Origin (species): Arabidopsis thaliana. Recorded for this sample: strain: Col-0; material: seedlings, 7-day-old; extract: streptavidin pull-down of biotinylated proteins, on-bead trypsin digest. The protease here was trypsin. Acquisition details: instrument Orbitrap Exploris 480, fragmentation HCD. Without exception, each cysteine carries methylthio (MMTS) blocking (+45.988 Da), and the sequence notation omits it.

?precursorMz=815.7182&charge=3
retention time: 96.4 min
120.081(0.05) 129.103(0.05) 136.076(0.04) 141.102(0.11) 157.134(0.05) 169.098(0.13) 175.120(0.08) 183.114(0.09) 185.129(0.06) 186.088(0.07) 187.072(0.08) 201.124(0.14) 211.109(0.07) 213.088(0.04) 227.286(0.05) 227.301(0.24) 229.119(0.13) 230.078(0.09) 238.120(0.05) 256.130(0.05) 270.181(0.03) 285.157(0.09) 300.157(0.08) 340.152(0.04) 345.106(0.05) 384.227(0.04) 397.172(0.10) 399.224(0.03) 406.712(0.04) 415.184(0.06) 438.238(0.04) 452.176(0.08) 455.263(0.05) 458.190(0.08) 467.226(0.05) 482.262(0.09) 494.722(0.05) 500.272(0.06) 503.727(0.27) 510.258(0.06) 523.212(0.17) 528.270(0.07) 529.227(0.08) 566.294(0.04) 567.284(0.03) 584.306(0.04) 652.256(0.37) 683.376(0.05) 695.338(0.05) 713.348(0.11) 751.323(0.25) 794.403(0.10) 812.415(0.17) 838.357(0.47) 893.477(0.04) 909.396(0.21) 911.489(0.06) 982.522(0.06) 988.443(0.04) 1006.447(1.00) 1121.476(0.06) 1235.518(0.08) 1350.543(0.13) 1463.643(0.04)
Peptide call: EVEGIGQVVALDNDPASVEACQR, probability 0.99
Modifications: only the fixed ones
Formula: C100H165N29O38S2
Fragment ions:
mz,ion
175.120,y1+
452.176,y3+
523.212,y4+
652.256,y5+
751.323,y6+
838.357,y7+
909.396,y8+
1006.447,y9+
503.727,y9++
1121.476,y10+
1235.518,y11+
1350.543,y12+
229.119,b2+
415.184,b4+
528.270,b5+
713.348,b7+
812.415,b8+
911.489,b9+
982.522,b10+
988.443,y9-H2O+
494.722,y9-H2O++
211.109,b2-H2O+
340.152,b3-H2O+
397.172,b4-H2O+
510.258,b5-H2O+
567.284,b6-H2O+
695.338,b7-H2O+
794.403,b8-H2O+
893.477,b9-H2O+
201.124,a2+
500.272,a5+
141.102,internal PA-CO
157.134,internal AL-CO
169.098,internal PA
185.129,internal AL
186.088,internal GQ
187.072,internal EG
213.088,internal DP
230.078,internal DN
238.120,internal PAS-H2O
256.130,internal PAS
270.181,internal VVA
285.157,internal GQV
300.157,internal EGI
345.106,internal DND
384.227,internal GQVV
399.224,internal VEGI
458.190,internal LDND